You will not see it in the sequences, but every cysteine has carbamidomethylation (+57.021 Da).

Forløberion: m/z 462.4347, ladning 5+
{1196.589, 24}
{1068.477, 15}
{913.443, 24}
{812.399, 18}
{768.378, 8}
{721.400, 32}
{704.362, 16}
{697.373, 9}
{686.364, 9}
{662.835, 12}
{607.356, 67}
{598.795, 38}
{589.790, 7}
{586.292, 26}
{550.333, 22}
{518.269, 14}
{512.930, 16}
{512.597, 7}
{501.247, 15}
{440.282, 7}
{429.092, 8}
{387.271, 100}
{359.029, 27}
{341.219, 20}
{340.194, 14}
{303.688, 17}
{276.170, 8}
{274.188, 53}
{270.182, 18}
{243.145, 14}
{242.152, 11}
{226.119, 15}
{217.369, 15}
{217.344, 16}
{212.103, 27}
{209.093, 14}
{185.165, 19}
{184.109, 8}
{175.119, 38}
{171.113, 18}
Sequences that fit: {"VGIAVDSMPNKPWTDEQRHK": 0.90}
Formula: C100H158N30O31S
Calculated mass: 2307.1430 Da
Bonds covered: 9 of 19
Species: Streptococcus mutans
Order not shown by the fragments: V1-I3, D6-M8, P9-N10, P12-W13, E16-K20
Ion assignments:
697.373	y5
812.399	y6
913.443	y7
1196.589	y9
598.795	y9^2
662.835	y10^2
768.378	y12^2
512.597	y12^3
270.182	b3
341.219	b4
440.282	b5
589.790	y9-H2O^2

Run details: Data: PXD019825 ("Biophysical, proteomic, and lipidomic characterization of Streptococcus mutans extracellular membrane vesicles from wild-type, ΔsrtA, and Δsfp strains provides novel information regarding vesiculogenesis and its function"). Organism of origin: Streptococcus mutans serotype C. Enzyme used for proteolysis: trypsin. Instrument | Q Exactive HF.